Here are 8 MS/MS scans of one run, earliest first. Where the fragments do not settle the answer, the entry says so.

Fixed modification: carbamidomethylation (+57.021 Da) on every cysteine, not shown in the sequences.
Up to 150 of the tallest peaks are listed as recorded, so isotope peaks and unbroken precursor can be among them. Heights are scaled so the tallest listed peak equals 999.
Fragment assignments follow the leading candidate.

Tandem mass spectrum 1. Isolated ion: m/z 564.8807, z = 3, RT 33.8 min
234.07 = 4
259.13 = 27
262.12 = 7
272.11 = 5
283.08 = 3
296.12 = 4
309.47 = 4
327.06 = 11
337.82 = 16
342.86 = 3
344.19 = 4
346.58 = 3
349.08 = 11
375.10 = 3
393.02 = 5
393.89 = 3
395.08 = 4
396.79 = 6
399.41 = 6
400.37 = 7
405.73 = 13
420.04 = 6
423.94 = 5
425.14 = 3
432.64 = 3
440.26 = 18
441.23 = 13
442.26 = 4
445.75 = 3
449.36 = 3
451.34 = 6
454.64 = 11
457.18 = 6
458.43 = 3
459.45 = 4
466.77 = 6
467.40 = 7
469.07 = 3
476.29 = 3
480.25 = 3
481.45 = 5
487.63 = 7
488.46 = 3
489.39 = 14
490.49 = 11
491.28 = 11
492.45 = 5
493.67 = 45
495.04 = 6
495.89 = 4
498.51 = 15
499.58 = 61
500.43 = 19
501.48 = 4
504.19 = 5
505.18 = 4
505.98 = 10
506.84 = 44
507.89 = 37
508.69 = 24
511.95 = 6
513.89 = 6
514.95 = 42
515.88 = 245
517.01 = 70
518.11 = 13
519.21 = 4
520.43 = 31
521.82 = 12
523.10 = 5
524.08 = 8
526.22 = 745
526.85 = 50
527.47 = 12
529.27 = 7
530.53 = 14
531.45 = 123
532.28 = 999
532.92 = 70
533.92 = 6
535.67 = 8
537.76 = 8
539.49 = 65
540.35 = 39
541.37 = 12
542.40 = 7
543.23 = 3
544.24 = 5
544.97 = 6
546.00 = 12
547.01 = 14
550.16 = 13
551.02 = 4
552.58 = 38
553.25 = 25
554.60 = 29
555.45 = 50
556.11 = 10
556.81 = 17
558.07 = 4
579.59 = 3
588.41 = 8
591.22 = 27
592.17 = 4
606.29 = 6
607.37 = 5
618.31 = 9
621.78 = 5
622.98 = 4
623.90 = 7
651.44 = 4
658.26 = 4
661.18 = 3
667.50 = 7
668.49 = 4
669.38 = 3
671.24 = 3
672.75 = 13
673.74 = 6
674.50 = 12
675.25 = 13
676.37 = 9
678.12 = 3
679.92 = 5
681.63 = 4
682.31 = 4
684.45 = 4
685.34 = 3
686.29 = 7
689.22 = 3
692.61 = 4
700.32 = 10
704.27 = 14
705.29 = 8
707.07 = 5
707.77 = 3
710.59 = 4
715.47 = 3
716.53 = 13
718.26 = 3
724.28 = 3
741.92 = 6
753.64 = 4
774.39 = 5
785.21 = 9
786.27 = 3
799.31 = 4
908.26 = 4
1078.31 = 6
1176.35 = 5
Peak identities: y5(2+) 259.13, p-H3PO4(3+) 532.28, y10(2+) 591.22
Proposed peptides:
* HDTSAS[Phospho]TQST[Phospho]PASSR - 40%
* HDTSAS[Phospho]TQS[Phospho]TPASSR - 20%
* HDTSAST[Phospho]QST[Phospho]PASSR - 10%
* HDTSAST[Phospho]QS[Phospho]TPASSR - 10%

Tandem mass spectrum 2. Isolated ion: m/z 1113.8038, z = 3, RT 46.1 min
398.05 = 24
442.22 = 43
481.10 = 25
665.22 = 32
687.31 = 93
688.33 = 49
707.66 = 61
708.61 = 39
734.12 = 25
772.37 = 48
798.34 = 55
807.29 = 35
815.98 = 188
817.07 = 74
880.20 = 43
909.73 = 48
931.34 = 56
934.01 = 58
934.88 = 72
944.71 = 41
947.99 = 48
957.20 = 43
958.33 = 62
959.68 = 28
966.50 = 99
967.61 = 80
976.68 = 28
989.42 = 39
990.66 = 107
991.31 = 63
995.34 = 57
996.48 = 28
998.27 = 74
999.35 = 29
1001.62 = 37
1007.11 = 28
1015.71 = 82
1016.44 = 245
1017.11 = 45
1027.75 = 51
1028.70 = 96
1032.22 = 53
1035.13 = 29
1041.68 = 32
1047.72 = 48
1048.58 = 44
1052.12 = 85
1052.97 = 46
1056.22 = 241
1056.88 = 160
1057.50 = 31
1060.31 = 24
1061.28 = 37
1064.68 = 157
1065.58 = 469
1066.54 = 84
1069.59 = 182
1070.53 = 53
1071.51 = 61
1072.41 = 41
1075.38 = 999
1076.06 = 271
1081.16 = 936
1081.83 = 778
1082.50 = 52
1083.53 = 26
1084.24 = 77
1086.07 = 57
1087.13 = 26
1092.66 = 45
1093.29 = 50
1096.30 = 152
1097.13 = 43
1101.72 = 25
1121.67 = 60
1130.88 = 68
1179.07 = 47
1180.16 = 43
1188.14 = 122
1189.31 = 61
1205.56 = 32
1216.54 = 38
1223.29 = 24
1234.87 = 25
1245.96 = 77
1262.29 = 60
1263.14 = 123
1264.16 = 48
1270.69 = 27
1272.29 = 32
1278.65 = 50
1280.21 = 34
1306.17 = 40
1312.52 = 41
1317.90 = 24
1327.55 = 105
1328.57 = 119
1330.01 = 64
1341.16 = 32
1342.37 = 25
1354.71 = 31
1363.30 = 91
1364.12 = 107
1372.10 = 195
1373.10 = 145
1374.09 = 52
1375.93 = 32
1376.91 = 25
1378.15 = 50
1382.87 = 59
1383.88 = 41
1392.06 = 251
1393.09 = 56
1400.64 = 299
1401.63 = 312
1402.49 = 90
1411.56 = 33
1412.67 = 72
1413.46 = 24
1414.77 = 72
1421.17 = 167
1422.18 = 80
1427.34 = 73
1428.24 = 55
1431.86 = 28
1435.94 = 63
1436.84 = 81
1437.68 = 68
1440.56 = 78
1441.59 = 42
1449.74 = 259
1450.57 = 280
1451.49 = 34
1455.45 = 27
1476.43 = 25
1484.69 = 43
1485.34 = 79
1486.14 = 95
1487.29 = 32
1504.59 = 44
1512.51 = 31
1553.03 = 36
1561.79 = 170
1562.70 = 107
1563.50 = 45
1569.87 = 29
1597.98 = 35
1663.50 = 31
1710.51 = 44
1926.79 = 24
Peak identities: y7 815.98, y7 M+1 817.07, y25(3+) 966.50, y18-H3PO4(2+) 1056.88, b20(2+) 1076.06, p-H3PO4(3+) 1081.16, y10 1188.14, y10 M+1 1189.31, y22(2+) 1328.57, y23-H2O(2+) 1363.30, y25-H3PO4(2+) 1400.64, y24(2+) 1421.17, y25(2+) 1449.74, b28-H3PO4(2+) 1512.51, b28(2+) 1561.79
Proposed peptides:
* VSALAGPSSDDENEEES[Phospho]KPEKEDEPQEDAK - 40%
* VSALAGPSS[Phospho]DDENEEESKPEKEDEPQEDAK - 35%
* VSALAGPS[Phospho]SDDENEEESKPEKEDEPQEDAK - 25%

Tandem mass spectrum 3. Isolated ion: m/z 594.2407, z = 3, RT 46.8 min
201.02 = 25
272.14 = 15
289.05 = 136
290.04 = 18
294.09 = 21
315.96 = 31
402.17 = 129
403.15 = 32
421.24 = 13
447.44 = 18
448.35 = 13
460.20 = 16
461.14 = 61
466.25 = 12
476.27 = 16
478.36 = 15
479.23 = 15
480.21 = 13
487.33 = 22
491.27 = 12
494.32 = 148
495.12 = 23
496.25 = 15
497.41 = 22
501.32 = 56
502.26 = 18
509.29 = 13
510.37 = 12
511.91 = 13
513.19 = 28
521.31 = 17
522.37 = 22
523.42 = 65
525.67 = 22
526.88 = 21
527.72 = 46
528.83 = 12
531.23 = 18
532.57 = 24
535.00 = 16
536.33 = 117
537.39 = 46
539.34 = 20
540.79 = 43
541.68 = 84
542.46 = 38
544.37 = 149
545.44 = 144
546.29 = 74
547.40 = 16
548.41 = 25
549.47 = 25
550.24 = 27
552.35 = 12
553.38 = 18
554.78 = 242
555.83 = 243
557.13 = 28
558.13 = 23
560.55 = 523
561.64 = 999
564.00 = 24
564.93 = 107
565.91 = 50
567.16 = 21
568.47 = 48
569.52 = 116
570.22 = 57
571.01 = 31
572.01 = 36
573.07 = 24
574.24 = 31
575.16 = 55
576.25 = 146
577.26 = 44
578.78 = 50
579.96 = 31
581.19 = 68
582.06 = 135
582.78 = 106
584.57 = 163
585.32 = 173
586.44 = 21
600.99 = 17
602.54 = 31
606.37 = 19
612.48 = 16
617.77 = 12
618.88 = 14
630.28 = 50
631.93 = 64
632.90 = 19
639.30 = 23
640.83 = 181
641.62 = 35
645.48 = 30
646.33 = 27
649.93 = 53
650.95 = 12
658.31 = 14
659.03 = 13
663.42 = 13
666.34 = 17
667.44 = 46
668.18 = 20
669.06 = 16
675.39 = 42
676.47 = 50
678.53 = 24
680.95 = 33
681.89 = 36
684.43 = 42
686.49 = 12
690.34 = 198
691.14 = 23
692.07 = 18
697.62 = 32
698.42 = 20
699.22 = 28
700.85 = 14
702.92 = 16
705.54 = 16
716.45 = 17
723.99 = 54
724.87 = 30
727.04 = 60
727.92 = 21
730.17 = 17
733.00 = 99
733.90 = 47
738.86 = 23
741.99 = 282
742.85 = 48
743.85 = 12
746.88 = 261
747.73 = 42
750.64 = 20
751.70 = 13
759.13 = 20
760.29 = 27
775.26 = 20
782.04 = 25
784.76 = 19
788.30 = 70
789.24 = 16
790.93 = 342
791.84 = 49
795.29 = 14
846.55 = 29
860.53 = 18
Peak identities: b2 201.02, y3 289.05, y4 402.17, y4 M+1 403.15, y5 501.32, y5 M+1 502.26, y10(2+) 541.68, p-H3PO4(3+) 561.64, b5 570.22, b10(2+) 576.25, y6 630.28, b11(2+) or y12-H2O(2+) 640.83, b12(2+) 690.34, b6 699.22, y14-H3PO4(2+) 741.99, b13(2+) 746.88, y14(2+) 790.93
Proposed peptides:
* AEDS[Phospho]SEGHEEEVLGGR - 70%
* AEDSS[Phospho]EGHEEEVLGGR - 30%

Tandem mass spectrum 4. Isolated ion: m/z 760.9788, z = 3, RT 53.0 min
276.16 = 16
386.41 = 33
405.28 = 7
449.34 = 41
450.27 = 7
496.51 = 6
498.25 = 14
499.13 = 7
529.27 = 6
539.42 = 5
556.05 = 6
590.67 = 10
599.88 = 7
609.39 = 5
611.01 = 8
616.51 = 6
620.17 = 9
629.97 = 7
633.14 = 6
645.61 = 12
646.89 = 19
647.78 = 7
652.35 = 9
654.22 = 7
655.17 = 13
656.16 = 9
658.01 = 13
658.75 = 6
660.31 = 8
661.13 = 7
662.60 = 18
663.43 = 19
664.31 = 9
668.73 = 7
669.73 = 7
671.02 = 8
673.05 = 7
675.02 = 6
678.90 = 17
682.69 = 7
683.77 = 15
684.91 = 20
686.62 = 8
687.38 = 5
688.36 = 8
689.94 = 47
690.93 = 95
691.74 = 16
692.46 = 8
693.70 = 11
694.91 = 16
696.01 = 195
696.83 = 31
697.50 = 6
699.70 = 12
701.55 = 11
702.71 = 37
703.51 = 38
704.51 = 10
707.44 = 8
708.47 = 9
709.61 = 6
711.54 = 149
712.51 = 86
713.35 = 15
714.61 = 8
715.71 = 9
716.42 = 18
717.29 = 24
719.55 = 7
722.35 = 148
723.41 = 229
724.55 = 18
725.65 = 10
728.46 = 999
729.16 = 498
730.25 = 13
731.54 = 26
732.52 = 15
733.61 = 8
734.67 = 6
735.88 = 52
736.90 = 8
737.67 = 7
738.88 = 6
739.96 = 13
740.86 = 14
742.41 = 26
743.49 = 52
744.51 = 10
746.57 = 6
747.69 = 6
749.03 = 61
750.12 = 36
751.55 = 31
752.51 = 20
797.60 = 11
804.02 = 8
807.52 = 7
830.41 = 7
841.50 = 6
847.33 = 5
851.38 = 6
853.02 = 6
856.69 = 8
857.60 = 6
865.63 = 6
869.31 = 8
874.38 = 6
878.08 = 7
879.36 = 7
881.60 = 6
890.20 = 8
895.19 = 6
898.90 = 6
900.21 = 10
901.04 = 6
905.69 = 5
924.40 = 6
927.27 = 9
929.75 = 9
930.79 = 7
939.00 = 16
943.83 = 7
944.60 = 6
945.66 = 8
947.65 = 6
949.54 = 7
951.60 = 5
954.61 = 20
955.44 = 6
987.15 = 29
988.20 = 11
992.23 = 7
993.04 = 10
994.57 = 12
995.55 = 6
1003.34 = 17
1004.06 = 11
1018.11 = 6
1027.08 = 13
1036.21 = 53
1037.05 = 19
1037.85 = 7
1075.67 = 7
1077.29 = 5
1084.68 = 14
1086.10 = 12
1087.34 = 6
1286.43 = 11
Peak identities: y6(2+) 386.41, y8-H3PO4(2+) 449.34, y18(3+) or y19-H3PO4(3+) 690.93, y19(3+) 723.41, p-H3PO4(3+) 728.46, y18-H3PO4(2+) 987.15, y18(2+) 1036.21
Proposed peptides:
* LPS[Phospho]SSSEMGSQDGS[Phospho]PLRETR - 40%
* LPSS[Phospho]SSEMGSQDGS[Phospho]PLRETR - 20%
* LPSSS[Phospho]SEMGSQDGS[Phospho]PLRETR - 15%
* LPSSSS[Phospho]EMGSQDGS[Phospho]PLRETR - 10%

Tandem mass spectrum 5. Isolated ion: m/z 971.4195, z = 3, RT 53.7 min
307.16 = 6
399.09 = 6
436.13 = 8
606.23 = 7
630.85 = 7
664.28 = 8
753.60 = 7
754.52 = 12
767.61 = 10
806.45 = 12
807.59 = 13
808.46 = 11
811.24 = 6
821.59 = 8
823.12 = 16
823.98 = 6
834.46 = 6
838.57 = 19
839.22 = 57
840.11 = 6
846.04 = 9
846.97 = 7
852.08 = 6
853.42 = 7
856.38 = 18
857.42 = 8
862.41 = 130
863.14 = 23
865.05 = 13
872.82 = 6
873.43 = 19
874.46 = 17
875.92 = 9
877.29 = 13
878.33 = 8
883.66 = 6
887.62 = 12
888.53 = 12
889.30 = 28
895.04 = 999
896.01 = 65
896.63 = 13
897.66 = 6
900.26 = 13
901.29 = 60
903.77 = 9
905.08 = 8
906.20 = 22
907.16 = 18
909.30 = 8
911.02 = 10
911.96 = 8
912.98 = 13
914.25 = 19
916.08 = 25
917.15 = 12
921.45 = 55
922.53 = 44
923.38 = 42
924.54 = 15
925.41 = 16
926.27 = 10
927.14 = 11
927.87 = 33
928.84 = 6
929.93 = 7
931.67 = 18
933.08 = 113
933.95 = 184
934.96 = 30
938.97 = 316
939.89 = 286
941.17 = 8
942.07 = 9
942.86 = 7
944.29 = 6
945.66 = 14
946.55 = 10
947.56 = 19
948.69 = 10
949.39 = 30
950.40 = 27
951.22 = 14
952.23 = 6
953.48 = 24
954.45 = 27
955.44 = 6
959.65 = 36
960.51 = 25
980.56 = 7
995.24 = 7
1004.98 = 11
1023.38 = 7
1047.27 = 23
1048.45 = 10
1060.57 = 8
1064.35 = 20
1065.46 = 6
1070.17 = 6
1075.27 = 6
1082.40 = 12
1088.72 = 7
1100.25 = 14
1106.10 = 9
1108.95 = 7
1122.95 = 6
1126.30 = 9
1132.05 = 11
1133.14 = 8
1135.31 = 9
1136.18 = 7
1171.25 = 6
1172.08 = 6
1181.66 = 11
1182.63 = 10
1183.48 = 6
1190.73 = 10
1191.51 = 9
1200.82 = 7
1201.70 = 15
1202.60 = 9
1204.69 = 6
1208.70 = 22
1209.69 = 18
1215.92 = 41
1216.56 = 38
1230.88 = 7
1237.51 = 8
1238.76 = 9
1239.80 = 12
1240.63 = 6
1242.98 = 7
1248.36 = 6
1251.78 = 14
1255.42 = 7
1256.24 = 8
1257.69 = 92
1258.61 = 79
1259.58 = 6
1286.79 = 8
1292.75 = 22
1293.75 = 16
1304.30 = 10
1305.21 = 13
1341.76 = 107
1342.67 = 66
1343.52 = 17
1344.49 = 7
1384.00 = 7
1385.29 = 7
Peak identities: y23(3+) or y24-H3PO4(3+) 862.41, y24(3+) 895.04, y16(2+) 916.08, p-H3PO4(3+) 938.97, b9 953.48, b10-H2O 1064.35, b10-H2O M+1 1065.46, y22-H3PO4(2+) 1208.70, y22(2+) 1257.69, y24-H3PO4(2+) 1292.75, y24(2+) 1341.76
Proposed peptides:
* TEPAPAEEQEPAEGTDQARLS[Phospho]ADYEK - 65%
* TEPAPAEEQEPAEGTDQARLSADY[Phospho]EK - 20%
* TEPAPAEEQEPAEGT[Phospho]DQARLSADYEK - 5%

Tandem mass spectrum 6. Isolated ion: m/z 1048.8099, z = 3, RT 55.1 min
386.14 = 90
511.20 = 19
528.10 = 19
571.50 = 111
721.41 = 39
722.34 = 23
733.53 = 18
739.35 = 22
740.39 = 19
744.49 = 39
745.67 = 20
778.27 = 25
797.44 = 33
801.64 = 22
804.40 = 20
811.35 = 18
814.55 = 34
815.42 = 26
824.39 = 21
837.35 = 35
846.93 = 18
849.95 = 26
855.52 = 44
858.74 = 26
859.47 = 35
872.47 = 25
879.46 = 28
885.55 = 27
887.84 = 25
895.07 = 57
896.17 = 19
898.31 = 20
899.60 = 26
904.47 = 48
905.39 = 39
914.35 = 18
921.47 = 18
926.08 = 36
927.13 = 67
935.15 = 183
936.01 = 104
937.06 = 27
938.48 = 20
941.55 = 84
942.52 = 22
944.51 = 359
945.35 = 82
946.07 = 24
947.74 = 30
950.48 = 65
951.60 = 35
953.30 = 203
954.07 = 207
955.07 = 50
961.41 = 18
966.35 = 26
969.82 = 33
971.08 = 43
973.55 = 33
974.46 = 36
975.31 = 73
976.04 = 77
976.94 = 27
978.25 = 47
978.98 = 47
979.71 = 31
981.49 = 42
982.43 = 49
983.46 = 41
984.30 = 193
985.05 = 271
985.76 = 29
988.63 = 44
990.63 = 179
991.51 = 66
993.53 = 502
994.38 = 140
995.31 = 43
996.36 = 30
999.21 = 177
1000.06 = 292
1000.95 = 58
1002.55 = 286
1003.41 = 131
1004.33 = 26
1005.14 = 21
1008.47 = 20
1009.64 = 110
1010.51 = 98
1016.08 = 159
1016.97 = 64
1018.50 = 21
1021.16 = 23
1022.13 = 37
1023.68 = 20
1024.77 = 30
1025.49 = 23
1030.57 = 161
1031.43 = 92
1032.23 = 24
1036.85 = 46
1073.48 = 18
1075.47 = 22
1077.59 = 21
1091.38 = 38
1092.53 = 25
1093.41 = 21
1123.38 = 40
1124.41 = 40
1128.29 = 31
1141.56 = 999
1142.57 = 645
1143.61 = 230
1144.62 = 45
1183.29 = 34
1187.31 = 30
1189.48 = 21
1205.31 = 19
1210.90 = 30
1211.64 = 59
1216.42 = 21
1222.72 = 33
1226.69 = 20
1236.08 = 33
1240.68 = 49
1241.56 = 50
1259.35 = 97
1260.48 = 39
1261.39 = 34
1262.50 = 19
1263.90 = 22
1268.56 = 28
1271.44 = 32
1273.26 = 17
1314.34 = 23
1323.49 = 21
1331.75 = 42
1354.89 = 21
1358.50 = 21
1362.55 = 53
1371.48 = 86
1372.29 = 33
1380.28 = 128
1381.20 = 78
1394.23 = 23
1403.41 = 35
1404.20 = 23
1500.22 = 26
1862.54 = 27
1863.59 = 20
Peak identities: y4 386.14, b6-H3PO4 511.20, y12(2+) 571.50, y8 744.49, y9 872.47, b18(2+) or b19-H3PO4(2+) 953.30, y10 973.55, b19-H2O(2+) 993.53, b19(2+) 1002.55, b10 1008.47, p-H3PO4(3+) 1016.08, b11-H3PO4 1091.38, b11-H3PO4 M+1 1092.53, y12 1141.56, y12 M+1 1142.57, b11 1189.48, y13-H2O 1222.72, y13 1240.68, b13-H3PO4 or y25-H2O(2+) 1259.35, b27-H2O(2+) or b27-NH3(2+) 1371.48, b27(2+) 1380.28
Proposed peptides:
* SAT[Phospho]PATDGRAT[Phospho]PATEESTVPATQSSALPAAK - 30%
* S[Phospho]ATPATDGRAT[Phospho]PATEESTVPATQSSALPAAK - 25%
* SAT[Phospho]PATDGRATPAT[Phospho]EESTVPATQSSALPAAK - 10%
* S[Phospho]ATPATDGRATPAT[Phospho]EESTVPATQSSALPAAK - 5%

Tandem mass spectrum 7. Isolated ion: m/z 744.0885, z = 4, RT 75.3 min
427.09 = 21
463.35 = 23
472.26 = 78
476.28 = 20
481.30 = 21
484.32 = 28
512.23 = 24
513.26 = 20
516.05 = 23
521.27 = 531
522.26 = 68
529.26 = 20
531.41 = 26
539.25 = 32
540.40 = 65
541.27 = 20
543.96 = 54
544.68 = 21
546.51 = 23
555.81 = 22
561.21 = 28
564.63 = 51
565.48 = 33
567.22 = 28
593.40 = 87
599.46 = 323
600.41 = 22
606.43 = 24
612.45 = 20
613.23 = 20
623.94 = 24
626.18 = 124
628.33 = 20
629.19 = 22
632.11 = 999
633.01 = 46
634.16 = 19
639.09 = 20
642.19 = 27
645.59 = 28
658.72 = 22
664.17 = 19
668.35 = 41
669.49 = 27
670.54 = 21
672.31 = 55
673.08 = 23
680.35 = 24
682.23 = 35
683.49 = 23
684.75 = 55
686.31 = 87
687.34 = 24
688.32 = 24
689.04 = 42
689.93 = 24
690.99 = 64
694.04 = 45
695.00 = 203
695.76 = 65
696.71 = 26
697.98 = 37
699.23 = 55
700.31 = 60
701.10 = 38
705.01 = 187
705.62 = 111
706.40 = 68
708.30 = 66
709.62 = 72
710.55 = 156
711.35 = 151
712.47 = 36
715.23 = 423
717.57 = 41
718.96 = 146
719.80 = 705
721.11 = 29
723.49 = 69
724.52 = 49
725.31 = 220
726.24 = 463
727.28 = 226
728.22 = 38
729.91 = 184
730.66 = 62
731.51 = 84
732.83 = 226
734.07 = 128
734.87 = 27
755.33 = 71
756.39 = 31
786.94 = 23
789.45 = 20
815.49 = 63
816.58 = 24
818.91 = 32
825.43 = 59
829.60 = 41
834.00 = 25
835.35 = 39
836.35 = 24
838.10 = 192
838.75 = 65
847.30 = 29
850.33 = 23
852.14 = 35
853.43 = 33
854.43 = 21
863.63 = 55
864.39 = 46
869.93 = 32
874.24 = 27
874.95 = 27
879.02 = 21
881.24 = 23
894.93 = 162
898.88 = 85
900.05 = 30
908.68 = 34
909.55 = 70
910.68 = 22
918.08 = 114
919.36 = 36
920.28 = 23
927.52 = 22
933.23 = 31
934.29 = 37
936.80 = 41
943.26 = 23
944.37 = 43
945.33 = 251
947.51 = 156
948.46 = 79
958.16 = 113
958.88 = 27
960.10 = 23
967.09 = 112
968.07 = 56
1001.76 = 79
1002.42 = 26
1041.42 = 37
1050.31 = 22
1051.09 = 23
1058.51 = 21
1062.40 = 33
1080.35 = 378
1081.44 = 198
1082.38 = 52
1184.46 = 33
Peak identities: b4 481.30, y9(2+) 521.27, y17-H3PO4(3+) or y16(3+) 599.46, y17(3+) 632.11, p-H3PO4(4+) 719.80, y16(2+) 898.88, b17-H3PO4(2+) 918.08, y17(2+) 947.51, b17-H2O(2+) 958.16, b17(2+) 967.09, b9 1080.35, b9 M+1 1081.44
Proposed peptides:
* EVHDELEDLPS[Phospho]PPPPLSPPPTTS[Phospho]PHK - 80%
* EVHDELEDLPS[Phospho]PPPPLSPPPTT[Phospho]SPHK - 10%
* EVHDELEDLPS[Phospho]PPPPLSPPPT[Phospho]TSPHK - 5%

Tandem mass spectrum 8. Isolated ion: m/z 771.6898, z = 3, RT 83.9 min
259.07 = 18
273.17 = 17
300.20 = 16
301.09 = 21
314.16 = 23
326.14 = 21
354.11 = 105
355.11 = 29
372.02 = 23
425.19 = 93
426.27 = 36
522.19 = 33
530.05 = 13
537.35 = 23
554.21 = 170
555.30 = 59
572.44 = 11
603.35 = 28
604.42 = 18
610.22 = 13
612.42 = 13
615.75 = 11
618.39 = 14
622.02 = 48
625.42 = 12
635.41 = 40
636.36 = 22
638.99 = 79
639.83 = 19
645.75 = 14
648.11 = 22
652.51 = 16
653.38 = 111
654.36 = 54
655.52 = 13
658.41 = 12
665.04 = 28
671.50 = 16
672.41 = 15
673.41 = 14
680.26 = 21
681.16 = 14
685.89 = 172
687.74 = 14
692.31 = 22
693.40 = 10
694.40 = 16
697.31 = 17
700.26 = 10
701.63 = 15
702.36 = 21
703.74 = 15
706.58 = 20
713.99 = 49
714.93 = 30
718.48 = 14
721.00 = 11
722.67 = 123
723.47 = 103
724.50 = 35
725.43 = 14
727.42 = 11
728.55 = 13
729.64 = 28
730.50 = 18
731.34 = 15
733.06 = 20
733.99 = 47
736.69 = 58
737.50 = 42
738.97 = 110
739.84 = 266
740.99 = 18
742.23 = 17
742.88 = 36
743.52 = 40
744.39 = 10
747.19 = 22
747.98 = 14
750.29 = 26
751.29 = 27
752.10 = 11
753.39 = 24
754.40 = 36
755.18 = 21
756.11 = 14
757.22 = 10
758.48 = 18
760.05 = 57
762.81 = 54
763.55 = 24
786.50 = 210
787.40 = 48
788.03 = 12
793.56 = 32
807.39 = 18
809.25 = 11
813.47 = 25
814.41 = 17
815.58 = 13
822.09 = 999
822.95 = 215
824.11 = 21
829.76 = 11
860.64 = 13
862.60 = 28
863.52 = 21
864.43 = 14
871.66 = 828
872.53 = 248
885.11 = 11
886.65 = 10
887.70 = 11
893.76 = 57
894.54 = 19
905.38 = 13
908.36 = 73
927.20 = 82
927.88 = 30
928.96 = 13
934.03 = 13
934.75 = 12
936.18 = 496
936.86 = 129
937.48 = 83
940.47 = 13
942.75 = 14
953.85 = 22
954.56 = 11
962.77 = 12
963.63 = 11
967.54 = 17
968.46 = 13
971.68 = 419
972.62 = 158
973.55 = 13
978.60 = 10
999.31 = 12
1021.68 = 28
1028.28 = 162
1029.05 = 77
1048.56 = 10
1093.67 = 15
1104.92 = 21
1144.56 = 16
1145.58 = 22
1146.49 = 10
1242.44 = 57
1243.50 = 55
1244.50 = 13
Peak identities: b3-H2O 354.11, b3-H2O M+1 355.11, b4-H2O 425.19, b4-H2O M+1 426.27, b5-H2O 554.21, b5-H2O M+1 555.30, b6-H2O or y18-H3PO4(3+) 653.38, y11(2+) 665.04, y18(3+) 685.89, p-H3PO4(3+) 738.97, y13(2+) 786.50, y14(2+) 822.09, y15(2+) 871.66, y16-H2O(2+) 927.20, y16(2+) 936.18, y17(2+) 971.68, y18(2+) 1028.28
Proposed peptides:
* EEIAEVANEIESLGS[Phospho]TEERK - 40%
* EEIAEVANEIES[Phospho]LGSTEERK - 40%
* EEIAEVANEIESLGST[Phospho]EERK - 10%

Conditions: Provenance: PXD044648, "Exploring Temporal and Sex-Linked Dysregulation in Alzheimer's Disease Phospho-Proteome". Species of origin: Mus musculus. Hippocampus lysed in 2% SDS with protease/phosphatase inhibitors, FASP digestion with LysC/trypsin, C18 desalting, TiO2 phosphopeptide enrichment; 300 ng injected, randomized; NanoAcquity UPLC with Orbitrap Elite LC-MS/MS. Sample conditions: material: hippocampus; time: 9 months of age; extract: TiO2-enriched phosphopeptides. Cleavage enzyme: trypsin. The spectra come from LTQ Orbitrap Elite, and fragmentation was by CID. Fragments were measured at unit resolution, so match them within 0.5 m/z.